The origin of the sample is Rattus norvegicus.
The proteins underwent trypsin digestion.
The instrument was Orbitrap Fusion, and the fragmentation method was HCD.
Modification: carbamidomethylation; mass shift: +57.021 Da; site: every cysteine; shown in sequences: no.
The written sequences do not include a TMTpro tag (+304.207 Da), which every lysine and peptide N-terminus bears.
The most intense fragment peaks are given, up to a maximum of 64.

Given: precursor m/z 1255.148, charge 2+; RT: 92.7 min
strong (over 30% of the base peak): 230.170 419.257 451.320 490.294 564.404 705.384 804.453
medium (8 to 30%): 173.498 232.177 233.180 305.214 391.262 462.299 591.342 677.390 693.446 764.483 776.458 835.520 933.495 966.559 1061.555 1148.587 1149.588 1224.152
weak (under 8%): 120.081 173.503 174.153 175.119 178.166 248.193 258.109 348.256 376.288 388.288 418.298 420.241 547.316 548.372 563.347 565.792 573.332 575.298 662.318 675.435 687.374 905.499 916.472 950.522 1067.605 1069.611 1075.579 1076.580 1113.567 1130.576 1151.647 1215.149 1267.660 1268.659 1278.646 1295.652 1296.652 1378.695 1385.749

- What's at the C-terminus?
  Lysine, i.e. K.

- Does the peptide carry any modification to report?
  The answer is yes: oxidation on M10.

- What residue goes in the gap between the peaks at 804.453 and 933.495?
  Observed difference: 129.042. Matching residue: glutamate (E). Residue mass: 129.043.

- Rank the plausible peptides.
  {"NATNVEQSFM(ox)TMAAEIK": "confident"}

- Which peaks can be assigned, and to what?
  451.32,y1+
564.40,y2+
693.45,y3+
764.48,y4+
835.52,y5+
966.56,y6+
1067.61,y7+
419.26,b1+
490.29,b2+
591.34,b3+
705.38,b4+
804.45,b5+
933.50,b6+
1061.56,b7+
1148.59,b8+
1295.65,b9+
675.44,y3-H2O+
573.33,b3-H2O+
687.37,b4-H2O+
916.47,b6-NH3+
1130.58,b8-H2O+
1378.70,b10-CH4SO+
391.26,a1+
462.30,a2+
563.35,a3+
677.39,a4+
776.46,a5+
905.50,a6+
1267.66,a9+
258.11,EQ internal
120.08,F immonium
305.21,intact tag
1149.59,b8+ 13C
1268.66,a9+ 13C
1296.65,b9+ 13C

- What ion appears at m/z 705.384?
  At m/z 705.384 the ion is b4+, which denotes the first 4 residues (NATN), charge 1+.

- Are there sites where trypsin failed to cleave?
  No missed sites.